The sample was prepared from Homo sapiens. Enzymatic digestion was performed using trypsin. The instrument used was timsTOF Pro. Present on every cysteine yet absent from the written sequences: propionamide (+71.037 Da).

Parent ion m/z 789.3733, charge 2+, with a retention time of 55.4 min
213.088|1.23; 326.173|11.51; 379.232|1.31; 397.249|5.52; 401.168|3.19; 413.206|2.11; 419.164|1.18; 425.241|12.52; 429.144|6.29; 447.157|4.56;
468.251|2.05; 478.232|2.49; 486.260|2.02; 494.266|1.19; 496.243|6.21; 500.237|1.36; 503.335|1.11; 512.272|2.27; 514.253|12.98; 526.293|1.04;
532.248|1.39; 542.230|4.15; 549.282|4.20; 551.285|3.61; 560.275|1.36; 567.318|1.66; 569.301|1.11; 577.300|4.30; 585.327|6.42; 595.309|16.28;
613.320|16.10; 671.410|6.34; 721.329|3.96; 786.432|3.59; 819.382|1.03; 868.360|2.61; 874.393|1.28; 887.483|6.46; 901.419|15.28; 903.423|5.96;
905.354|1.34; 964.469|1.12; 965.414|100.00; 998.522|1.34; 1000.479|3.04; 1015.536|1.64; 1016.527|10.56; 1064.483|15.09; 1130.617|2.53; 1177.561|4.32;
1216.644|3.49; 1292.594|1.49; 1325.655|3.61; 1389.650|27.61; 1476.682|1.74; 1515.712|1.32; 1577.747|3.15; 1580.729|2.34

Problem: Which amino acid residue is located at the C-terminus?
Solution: Arginine (R)

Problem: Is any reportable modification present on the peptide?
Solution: Yes, this peptide carries oxidation on M8.

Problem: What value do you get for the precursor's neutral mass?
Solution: The calculation (m/z − 1.00728) × 2 returns 1576.732 Da.

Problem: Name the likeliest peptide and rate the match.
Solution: TSPDLVPM(ox)GDWTSR
Assignment confidence: secure, 99%

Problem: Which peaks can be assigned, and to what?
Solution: [(213.088, "internal-PD"), (326.173, "internal-PDL"), (401.168, "b4+"), (413.206, "internal-SPDL"), (425.241, "internal-PDLV"), (486.260, "a5+"), (496.243, "b5-H2O+"), (514.253, "b5+"), (532.248, "y4-NH3+"), (549.282, "y4+"), (585.327, "a6+"), (595.309, "b6-H2O+"), (613.320, "b6+"), (721.329, "y6+"), (868.360, "y7+"), (901.419, "y8-CH4SO+"), (965.414, "y8+"), (1064.483, "y9+"), (1177.561, "y10+"), (1292.594, "y11+"), (1325.655, "y12-CH4SO+"), (1389.650, "y12+"), (1476.682, "y13+")]

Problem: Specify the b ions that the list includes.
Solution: b4, b5 and b6.

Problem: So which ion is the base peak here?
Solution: m/z 965.414 is assigned as y8+, that is, the last 8 residues (PMGDWTSR), charge 1+.

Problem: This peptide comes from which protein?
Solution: AP-2 complex subunit alpha-2 (AP2A2, O94973), residues 178 to 191.

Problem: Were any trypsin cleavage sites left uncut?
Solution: No site was missed.